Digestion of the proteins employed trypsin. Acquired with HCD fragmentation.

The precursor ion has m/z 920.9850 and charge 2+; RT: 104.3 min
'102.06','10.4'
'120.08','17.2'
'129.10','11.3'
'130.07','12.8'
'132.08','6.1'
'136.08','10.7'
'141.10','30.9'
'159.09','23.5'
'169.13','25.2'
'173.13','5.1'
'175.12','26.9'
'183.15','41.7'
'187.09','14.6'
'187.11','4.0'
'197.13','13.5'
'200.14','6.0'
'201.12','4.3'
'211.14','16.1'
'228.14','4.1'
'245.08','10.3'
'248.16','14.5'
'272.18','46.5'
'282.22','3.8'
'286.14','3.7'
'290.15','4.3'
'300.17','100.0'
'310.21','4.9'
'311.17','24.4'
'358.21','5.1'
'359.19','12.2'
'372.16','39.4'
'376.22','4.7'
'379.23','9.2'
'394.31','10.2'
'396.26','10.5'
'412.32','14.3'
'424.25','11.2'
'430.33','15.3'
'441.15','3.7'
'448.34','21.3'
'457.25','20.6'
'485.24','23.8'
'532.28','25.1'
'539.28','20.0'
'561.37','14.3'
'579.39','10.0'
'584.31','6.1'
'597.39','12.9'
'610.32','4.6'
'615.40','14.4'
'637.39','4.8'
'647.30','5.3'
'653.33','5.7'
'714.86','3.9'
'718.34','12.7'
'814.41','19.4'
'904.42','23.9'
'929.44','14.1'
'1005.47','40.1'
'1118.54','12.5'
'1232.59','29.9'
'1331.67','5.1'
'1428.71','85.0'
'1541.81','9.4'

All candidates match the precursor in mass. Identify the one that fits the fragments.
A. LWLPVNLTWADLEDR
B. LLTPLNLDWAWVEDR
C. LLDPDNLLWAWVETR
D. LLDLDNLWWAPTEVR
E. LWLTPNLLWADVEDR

Choice A, LWLPVNLTWADLEDR. Matches among the b and y ions: 14 for A, 2 for B, 1 for C, 1 for D and 6 for E.

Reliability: almost certain
Ions assigned:
- 175.12: y1
- 290.15: y2
- 532.28: y4
- 647.30: y5
- 718.34: y6
- 904.42: y7
- 1005.47: y8
- 1118.54: y9
- 1232.59: y10
- 1331.67: y11
- 1428.71: y12
- 714.86: y12++
- 1541.81: y13
- 300.17: b2
- 272.18: a2
- 169.13: internal PV-CO
- 183.15: internal LP-CO
- 197.13: internal PV
- 200.14: internal NL-CO
- 211.14: internal LP
- 228.14: internal NL
- 245.08: internal ED
- 310.21: internal LPV
- 311.17: internal PVN
- 424.25: internal LPVN
- 102.06: E immonium
- 159.09: W immonium